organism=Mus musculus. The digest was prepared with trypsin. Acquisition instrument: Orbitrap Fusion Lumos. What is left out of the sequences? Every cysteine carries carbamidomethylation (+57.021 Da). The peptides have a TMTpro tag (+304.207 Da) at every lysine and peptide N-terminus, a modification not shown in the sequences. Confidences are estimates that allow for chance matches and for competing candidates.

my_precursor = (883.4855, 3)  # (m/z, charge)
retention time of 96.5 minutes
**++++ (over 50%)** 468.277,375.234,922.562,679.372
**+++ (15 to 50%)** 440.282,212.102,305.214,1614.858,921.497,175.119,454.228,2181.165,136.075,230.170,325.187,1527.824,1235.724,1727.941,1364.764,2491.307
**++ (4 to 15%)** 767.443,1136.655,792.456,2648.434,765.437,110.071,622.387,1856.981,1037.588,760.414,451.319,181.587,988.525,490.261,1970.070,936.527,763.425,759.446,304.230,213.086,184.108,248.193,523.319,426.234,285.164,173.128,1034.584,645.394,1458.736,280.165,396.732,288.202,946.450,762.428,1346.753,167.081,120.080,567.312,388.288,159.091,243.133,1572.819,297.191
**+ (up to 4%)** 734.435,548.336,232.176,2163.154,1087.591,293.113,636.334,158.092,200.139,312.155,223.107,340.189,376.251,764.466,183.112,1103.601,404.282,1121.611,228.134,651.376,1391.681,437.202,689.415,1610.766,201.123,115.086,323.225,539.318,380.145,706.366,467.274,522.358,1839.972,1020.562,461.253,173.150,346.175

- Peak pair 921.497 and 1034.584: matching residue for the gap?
  The peaks are 113.087 apart, matching leucine or isoleucine (L/I) with residue mass 113.084.

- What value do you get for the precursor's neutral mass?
  Evaluating 3 × (m/z − 1.00728) gives 2647.435 Da.

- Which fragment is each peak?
  175.12 [y1], 288.20 [y2], 375.23 [y3], 490.26 [y4], 922.56 [y5], 1037.59 [y6], 1136.66 [y7], 1235.72 [y8], 1364.76 [y9], 1527.82 [y10], 1614.86 [y11], 1727.94 [y12], 1856.98 [y13], 1970.07 [y14], 2181.17 [y16], 468.28 [b1], 679.37 [b3], 792.46 [b4], 921.50 [b5], 1034.58 [b6], 1121.61 [b7], 158.09 [y1-NH3], 1020.56 [y6-NH3], 1346.75 [y9-H2O], 1839.97 [y13-NH3], 2163.15 [y16-H2O], 1103.60 [b7-H2O], 440.28 [a1], 651.38 [a3], 764.47 [a4], 2648.43 [p], 173.13 [internal-LS-CO], 183.11 [internal-LS-H2O], 184.11 [internal-PN-CO], 200.14 [internal-NI-CO], 201.12 [internal-LS], 212.10 [internal-PN], 228.13 [internal-NI], 243.13 [internal-IE], 293.11 [internal-YE], 325.19 [internal-PNI], 380.15 [internal-SYE], 454.23 [internal-PNIE], 548.34 [internal-DK], 567.31 [internal-PNIEL], 762.43 [internal-VDKD], 136.08 [Y immonium], 305.21 [intact tag]

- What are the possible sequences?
  YPNIELSYEVVDKDSIR (confidence 99%)

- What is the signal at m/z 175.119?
  The peak at m/z 175.119 is assigned to y1, which represents the last residue (R), charge 1+.

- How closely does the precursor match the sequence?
  The m/z should be 883.4858 in theory, so the error is -0.3 ppm.

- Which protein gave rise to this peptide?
  U5 small nuclear ribonucleoprotein 200 kDa helicase (Snrnp200, Q6P4T2), residues 2014 to 2030.

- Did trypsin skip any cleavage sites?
  n = 1; after K13.